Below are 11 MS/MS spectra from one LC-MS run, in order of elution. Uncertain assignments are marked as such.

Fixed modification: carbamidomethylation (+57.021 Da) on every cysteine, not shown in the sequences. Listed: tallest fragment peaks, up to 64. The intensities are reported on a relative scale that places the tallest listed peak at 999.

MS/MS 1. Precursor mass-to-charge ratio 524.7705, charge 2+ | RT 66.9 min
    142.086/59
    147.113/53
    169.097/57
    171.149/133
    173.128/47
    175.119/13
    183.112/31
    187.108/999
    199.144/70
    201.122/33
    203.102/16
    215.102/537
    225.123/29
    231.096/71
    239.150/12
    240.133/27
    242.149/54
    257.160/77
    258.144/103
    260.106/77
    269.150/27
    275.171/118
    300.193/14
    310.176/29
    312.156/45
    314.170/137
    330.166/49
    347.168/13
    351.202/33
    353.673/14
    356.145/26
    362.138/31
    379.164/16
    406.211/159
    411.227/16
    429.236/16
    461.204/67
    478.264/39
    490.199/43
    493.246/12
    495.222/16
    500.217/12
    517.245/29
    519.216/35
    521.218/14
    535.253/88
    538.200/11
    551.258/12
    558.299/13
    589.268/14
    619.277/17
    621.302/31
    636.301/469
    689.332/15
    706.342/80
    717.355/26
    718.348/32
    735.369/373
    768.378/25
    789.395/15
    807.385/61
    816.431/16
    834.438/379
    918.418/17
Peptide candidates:
  DVVVTEMQK (very strong)
Error: -0.6 ppm
Matched intensity: 84%
Interpreted peaks: 147.113 (y1), 275.171 (y2), 406.211 (y3), 535.253 (y4), 636.301 (y5), 735.369 (y6), 834.438 (y7), 215.102 (b2), 314.170 (b3), 257.160 (y2-H2O), 258.144 (y2-NH3), 517.245 (y4-H2O), 619.277 (y5-NH3), 717.355 (y6-H2O), 718.348 (y6-NH3), 816.431 (y7-H2O), 187.108 (a2), 171.149 (int(VV-CO)), 173.128 (int(VT-CO)), 183.112 (int(VT-H2O)), 199.144 (int(VV)), 201.122 (int(VT)), 203.102 (int(TE-CO)), 231.096 (int(TE)), 260.106 (int(MQ)), 300.193 (int(VVT)), 312.156 (int(VTE-H2O)), 330.166 (int(VTE)), 362.138 (int(TEM)), 429.236 (int(VVTE)), 461.204 (int(VTEM)), 490.199 (int(TEMQ))

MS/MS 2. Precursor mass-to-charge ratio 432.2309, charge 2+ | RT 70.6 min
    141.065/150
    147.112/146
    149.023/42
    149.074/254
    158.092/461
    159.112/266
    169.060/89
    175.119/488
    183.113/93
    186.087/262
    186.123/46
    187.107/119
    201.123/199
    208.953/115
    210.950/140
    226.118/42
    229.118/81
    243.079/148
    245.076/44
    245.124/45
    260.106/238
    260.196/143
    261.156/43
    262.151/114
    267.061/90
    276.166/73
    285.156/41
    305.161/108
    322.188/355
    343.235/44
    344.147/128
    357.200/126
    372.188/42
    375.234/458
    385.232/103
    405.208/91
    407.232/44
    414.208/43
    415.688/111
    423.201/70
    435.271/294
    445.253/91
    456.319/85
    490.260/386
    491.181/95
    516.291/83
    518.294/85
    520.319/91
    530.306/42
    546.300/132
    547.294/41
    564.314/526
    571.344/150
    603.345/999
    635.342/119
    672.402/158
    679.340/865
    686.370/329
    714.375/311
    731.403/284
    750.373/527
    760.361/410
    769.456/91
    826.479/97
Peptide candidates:
  IDDLM(ox)LK (moderate)
  LDDM(ox)LLK (very weak)
Another sequence also explains some of the peaks.
Interpreted peaks (best match): 147.112 (y1), 260.196 (y2), 407.232 (y3), 520.319 (y4), 635.342 (y5), 750.373 (y6), 229.118 (b2), 344.147 (b3), 343.235 (y3-CH4SO), 456.319 (y4-CH4SO), 571.344 (y5-CH4SO), 686.370 (y6-CH4SO), 201.123 (a2)
Probably mixed in: MQLDISR (2+, m/z 431.73): 175.119 (y1), 260.106 (b2), 262.151 (y2), 375.234 (y3), 490.260 (y4), 603.345 (y5), 731.403 (y6)

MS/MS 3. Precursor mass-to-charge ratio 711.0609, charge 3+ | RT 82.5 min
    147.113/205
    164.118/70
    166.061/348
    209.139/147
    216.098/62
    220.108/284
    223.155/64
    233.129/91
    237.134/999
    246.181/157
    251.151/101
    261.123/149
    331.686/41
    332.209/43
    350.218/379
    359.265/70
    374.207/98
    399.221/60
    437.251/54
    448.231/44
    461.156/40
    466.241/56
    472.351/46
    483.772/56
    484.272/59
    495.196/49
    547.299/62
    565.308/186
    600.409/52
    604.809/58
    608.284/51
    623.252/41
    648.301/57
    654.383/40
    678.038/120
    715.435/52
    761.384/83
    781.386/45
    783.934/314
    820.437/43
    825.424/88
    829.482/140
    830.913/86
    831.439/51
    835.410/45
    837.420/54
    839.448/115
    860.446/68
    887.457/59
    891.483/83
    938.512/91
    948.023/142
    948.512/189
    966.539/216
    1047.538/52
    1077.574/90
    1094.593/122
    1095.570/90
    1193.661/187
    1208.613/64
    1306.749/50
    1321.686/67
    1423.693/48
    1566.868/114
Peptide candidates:
  VHLSQPYIVQHNDQLLVK (very strong)
Error: +1.1 ppm
Matched intensity: 71%
Interpreted peaks: 147.113 (y1), 246.181 (y2), 359.265 (y3), 472.351 (y4), 600.409 (y5), 715.435 (y6), 829.482 (y7), 966.539 (y8), 483.772 (y8++), 1094.593 (y9), 1193.661 (y10), 1306.749 (y11), 1566.868 (y13), 783.934 (y13++), 891.483 (y15++), 948.023 (y16++), 678.038 (y17+++), 237.134 (b2), 350.218 (b3), 437.251 (b4), 565.308 (b5), 331.686 (b6++), 825.424 (b7), 938.512 (b8), 1077.574 (y9-NH3), 839.448 (y14-NH3++), 332.209 (b3-H2O), 547.299 (b5-H2O), 209.139 (a2), 216.098 (int(SQ)), 223.155 (int(HL-CO)), 233.129 (int(PY-CO)), 251.151 (int(HL)), 261.123 (int(PY)), 374.207 (int(PYI)), 466.241 (int(HLSQ)), 495.196 (int(QHND)), 484.272 (y8++ M+1)

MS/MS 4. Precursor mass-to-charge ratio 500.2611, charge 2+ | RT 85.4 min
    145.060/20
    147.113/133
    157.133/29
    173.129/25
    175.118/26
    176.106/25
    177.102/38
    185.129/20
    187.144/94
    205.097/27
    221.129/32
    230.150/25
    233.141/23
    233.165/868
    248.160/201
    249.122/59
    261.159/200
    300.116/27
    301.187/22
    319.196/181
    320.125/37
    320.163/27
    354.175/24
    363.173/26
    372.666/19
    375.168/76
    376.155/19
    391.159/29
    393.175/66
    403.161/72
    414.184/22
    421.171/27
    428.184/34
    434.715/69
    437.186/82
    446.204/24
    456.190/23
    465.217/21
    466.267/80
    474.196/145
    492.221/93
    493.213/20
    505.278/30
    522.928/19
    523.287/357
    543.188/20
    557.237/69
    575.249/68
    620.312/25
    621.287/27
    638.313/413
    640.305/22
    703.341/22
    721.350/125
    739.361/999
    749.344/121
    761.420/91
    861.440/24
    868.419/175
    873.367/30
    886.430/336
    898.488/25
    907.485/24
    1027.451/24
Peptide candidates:
  IFTDGFATK (very strong)
Error: +0.3 ppm
Matched intensity: 73%
Interpreted peaks: 147.113 (y1), 248.160 (y2), 319.196 (y3), 466.267 (y4), 523.287 (y5), 638.313 (y6), 739.361 (y7), 886.430 (y8), 261.159 (b2), 230.150 (y2-H2O), 301.187 (y3-H2O), 505.278 (y5-H2O), 621.287 (y6-NH3), 721.350 (y7-H2O), 868.419 (y8-H2O), 434.715 (y8-H2O++), 233.165 (a2), 177.102 (int(GF-CO)), 205.097 (int(GF)), 221.129 (int(FT-CO)), 249.122 (int(FT)), 320.125 (int(DGF)), 320.163 (int(FAT)), 391.159 (int(DGFA)), 421.171 (int(FTDG))

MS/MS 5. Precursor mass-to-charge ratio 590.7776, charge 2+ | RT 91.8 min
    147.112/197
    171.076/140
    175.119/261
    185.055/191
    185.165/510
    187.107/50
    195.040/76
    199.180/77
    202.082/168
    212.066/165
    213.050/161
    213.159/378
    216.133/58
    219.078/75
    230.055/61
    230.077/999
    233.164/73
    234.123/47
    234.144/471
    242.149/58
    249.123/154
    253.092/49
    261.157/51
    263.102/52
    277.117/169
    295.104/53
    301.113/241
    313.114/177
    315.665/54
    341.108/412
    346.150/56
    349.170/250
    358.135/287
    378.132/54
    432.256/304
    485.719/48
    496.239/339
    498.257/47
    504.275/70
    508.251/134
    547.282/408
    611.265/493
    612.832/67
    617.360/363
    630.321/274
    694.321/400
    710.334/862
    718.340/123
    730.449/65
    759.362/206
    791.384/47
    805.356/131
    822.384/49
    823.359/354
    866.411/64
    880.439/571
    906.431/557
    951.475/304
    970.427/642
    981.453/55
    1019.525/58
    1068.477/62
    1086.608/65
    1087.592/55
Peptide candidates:
  DNAGIVDFDSK (very strong)
Error: -0.1 ppm
Matched intensity: 52%
Interpreted peaks: 147.112 (y1), 234.144 (y2), 349.170 (y3), 496.239 (y4), 611.265 (y5), 710.334 (y6), 880.439 (y8), 951.475 (y9), 230.077 (b2), 301.113 (b3), 358.135 (b4), 216.133 (y2-H2O), 212.066 (b2-H2O), 213.050 (b2-NH3), 341.108 (b4-NH3), 202.082 (a2), 185.165 (int(IV-CO)), 213.159 (int(IV)), 242.149 (int(AGI)), 263.102 (int(DF))

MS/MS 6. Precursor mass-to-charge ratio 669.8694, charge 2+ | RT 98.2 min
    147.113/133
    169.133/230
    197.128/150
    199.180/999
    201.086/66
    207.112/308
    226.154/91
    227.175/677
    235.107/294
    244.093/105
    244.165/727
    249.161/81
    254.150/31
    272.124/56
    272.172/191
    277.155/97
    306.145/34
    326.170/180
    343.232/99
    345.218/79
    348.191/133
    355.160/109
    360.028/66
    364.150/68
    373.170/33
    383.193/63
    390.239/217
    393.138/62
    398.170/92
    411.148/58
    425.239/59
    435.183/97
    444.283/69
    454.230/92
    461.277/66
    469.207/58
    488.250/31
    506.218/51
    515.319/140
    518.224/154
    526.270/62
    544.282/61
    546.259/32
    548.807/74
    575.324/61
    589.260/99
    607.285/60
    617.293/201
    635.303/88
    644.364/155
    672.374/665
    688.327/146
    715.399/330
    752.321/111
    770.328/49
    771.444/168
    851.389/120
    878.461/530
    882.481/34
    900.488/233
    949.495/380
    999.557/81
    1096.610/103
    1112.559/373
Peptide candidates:
  LLYAYAEATVPK (very strong)
Error: +0.9 ppm
Matched intensity: 63%
Interpreted peaks: 147.113 (y1), 244.165 (y2), 343.232 (y3), 444.283 (y4), 515.319 (y5), 644.364 (y6), 715.399 (y7), 878.461 (y8), 949.495 (y9), 1112.559 (y10), 227.175 (b2), 390.239 (b3), 461.277 (b4), 226.154 (y2-H2O), 199.180 (a2), 169.133 (int(VP-CO)), 197.128 (int(VP)), 201.086 (int(AE)), 207.112 (int(YA-CO)), 235.107 (int(YA)), 249.161 (int(LY-CO)), 272.124 (int(AEA)), 277.155 (int(LY)), 306.145 (int(AYA)), 348.191 (int(LYA)), 364.150 (int(YAE)), 373.170 (int(AEAT)), 398.170 (int(YAY)), 469.207 (int(YAYA))
Probably mixed in: ENPVEVPPSLMK (2+, m/z 670.35): 244.093 (b2), 575.324 (y5), 672.374 (y6), 771.444 (y7), 900.488 (y8), 999.557 (y9), 1096.610 (y10)

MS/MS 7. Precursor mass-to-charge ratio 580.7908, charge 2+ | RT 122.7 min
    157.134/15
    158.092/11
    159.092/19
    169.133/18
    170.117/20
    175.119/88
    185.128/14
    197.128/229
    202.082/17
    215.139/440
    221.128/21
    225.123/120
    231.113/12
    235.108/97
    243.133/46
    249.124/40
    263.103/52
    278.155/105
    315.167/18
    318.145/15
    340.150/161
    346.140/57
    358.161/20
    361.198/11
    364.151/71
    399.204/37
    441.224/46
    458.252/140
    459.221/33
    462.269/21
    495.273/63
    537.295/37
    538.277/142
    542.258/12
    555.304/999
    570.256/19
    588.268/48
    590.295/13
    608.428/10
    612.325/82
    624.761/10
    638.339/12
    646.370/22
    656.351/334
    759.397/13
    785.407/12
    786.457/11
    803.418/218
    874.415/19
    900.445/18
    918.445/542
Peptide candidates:
  EIDFTPPWR (very strong)
Error: +0.7 ppm
Matched intensity: 84%
Interpreted peaks: 175.119 (y1), 361.198 (y2), 458.252 (y3), 555.304 (y4), 278.155 (y4++), 656.351 (y5), 803.418 (y6), 918.445 (y7), 243.133 (b2), 358.161 (b3), 158.092 (y1-NH3), 441.224 (y3-NH3), 537.295 (y4-H2O), 538.277 (y4-NH3), 638.339 (y5-H2O), 785.407 (y6-H2O), 225.123 (b2-H2O), 340.150 (b3-H2O), 588.268 (b5-H2O), 215.139 (a2), 221.128 (int(FT-CO)), 231.113 (int(FT-H2O)), 235.108 (int(DF-CO)), 249.124 (int(FT)), 263.103 (int(DF)), 346.140 (int(DFT-H2O)), 364.151 (int(DFT)), 159.092 (immonium W)

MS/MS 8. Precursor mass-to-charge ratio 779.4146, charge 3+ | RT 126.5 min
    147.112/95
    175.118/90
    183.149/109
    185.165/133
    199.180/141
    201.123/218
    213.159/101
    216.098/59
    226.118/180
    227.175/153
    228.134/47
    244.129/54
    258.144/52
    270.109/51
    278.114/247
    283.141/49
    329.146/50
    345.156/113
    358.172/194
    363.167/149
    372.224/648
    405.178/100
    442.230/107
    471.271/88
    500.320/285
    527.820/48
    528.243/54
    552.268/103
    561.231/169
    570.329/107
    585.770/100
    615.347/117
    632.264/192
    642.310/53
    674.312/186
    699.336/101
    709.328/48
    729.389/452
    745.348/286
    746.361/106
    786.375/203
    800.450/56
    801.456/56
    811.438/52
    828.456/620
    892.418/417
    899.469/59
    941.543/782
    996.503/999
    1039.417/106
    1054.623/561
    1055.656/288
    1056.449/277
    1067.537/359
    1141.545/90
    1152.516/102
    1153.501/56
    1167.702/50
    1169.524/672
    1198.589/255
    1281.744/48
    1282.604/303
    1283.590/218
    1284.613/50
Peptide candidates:
  IPDGYQAFYNIILVNDKPQK (very strong)
Error: +0.3 ppm
Matched intensity: 65%
Interpreted peaks: 147.112 (y1), 372.224 (y3), 500.320 (y4), 615.347 (y5), 729.389 (y6), 828.456 (y7), 941.543 (y8), 471.271 (y8++), 1054.623 (y9), 527.820 (y9++), 1167.702 (y10), 1281.744 (y11), 674.312 (b6), 745.348 (b7), 892.418 (b8), 1169.524 (b10), 1282.604 (b11), 258.144 (y2-NH3), 811.438 (y7-NH3), 528.243 (b5-H2O), 1152.516 (b10-NH3), 183.149 (a2), 185.165 (int(LV-CO)), 199.180 (int(II-CO)), 213.159 (int(LV)), 226.118 (int(PQ)), 227.175 (int(II)), 228.134 (int(NI)), 244.129 (int(DK)), 270.109 (int(PDG)), 278.114 (int(YN)), 329.146 (int(VND)), 358.172 (int(NDK)), 363.167 (int(YQA)), 442.230 (int(LVND)), 561.231 (int(PDGYQ)), 632.264 (int(PDGYQA))

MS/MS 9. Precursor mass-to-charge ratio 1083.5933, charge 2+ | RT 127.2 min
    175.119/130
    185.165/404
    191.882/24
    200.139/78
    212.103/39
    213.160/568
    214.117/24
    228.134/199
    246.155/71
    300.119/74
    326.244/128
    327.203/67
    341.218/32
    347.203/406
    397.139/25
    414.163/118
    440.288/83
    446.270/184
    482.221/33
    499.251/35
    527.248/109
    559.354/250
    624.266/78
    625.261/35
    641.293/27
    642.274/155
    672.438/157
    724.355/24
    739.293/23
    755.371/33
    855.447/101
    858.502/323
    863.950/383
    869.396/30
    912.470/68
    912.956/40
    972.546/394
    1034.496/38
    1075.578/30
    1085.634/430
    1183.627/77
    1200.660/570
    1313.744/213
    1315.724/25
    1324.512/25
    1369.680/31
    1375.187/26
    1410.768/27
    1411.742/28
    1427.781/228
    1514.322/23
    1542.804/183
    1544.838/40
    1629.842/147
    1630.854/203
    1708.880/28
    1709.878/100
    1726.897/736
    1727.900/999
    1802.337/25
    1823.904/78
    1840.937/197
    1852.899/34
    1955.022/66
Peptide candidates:
  VIINPSDNLDLNGEILVTAR (very strong)
Error: +1.3 ppm
Matched intensity: 91%
Interpreted peaks: 175.119 (y1), 246.155 (y2), 347.203 (y3), 446.270 (y4), 559.354 (y5), 672.438 (y6), 858.502 (y8), 972.546 (y9), 1085.634 (y10), 1200.660 (y11), 1313.744 (y12), 1427.781 (y13), 1542.804 (y14), 1629.842 (y15), 1726.897 (y16), 863.950 (y16++), 1840.937 (y17), 213.160 (b2), 326.244 (b3), 440.288 (b4), 1183.627 (y11-NH3), 1410.768 (y13-NH3), 1708.880 (y16-H2O), 1709.878 (y16-NH3), 855.447 (y16-NH3++), 1823.904 (y17-NH3), 912.470 (y17-NH3++), 185.165 (a2), 200.139 (int(IN-CO)), 212.103 (int(NP)), 228.134 (int(IN)), 300.119 (int(PSD)), 341.218 (int(IIN)), 414.163 (int(NPSD)), 527.248 (int(PSDNL)), 642.274 (int(PSDNLD)), 1630.854 (y15 M+1), 1727.900 (y16 M+1)

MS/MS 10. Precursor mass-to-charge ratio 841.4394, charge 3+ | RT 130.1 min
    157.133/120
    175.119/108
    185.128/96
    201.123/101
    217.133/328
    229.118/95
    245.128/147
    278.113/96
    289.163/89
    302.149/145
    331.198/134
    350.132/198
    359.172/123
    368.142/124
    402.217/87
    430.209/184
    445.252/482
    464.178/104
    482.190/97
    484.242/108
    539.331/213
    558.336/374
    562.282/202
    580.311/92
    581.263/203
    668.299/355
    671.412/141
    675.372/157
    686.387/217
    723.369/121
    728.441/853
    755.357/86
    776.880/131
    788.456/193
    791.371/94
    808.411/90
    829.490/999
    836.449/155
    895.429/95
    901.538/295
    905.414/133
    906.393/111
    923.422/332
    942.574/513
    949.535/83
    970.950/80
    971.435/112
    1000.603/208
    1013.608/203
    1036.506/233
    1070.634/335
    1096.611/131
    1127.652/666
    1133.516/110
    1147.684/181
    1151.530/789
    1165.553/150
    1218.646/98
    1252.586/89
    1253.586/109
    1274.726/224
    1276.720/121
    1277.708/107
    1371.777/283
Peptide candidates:
  VETHNSPSALDPFGGALTGILGVNR (strong)
Error: +1.5 ppm
Matched intensity: 70%
Interpreted peaks: 175.119 (y1), 289.163 (y2), 445.252 (y4), 558.336 (y5), 671.412 (y6), 728.441 (y7), 829.490 (y8), 942.574 (y9), 1013.608 (y10), 1070.634 (y11), 1127.652 (y12), 1274.726 (y13), 1371.777 (y14), 686.387 (y14++), 808.411 (y24+++), 229.118 (b2), 581.263 (b5), 668.299 (b6), 923.422 (b9), 1036.506 (b10), 1151.530 (b11), 755.357 (b15++), 905.414 (b9-H2O), 906.393 (b9-NH3), 1133.516 (b11-H2O), 201.123 (a2), 895.429 (a9), 157.133 (int(AL-CO)), 185.128 (int(AL)), 217.133 (int(PF-CO)), 245.128 (int(PF)), 302.149 (int(PFG)), 359.172 (int(PFGG)), 430.209 (int(PFGGA)), 484.242 (int(PSALD))
Probably mixed in: YGGEEFVLLLSGSPSK (2+, m/z 841.94): 278.113 (b3), 331.198 (y3), 562.282 (y6), 675.372 (y7), 788.456 (y8), 901.538 (y9), 1000.603 (y10), 1276.720 (y12)

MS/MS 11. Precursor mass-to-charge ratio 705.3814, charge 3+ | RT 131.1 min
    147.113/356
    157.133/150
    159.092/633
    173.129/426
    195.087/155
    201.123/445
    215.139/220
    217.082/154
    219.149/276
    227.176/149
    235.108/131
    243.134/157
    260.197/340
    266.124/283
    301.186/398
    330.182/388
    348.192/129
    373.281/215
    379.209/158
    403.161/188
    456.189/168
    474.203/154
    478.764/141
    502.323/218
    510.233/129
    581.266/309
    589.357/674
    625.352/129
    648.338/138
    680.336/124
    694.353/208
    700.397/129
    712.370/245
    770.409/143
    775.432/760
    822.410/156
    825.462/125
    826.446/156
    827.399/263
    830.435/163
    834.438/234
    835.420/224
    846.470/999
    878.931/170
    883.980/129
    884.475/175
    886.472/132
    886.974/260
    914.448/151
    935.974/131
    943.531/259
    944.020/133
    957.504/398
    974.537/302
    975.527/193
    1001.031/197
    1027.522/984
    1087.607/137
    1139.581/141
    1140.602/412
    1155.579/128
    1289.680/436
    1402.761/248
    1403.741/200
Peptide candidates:
  LSFVAGHLSDIQAWSEILK (very strong)
Error: +0.7 ppm
Matched intensity: 69%
Interpreted peaks: 147.113 (y1), 260.197 (y2), 373.281 (y3), 502.323 (y4), 589.357 (y5), 775.432 (y6), 846.470 (y7), 974.537 (y8), 1087.607 (y9), 1289.680 (y11), 1402.761 (y12), 770.409 (y13++), 834.438 (y15++), 883.980 (y16++), 957.504 (y17++), 1001.031 (y18++), 201.123 (b2), 348.192 (b3), 712.370 (b7), 825.462 (b8), 1027.522 (b10), 1140.602 (b11), 379.209 (y6-H2O++), 478.764 (y8-H2O++), 330.182 (b3-H2O), 173.129 (a2), 195.087 (int(GH)), 215.139 (int(EI-CO)), 217.082 (int(SE)), 227.176 (int(IL)), 235.108 (int(SF)), 243.134 (int(EI)), 266.124 (int(AGH)), 403.161 (int(WSE)), 159.092 (immonium W), 884.475 (y16++ M+1)

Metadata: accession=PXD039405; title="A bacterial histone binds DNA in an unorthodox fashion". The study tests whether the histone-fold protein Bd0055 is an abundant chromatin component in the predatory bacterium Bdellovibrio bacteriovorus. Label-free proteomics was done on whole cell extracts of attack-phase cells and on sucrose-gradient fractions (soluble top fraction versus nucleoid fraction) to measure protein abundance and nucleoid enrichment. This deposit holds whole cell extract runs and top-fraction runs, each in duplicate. Protease used: trypsin. The data were collected using HCD fragmentation.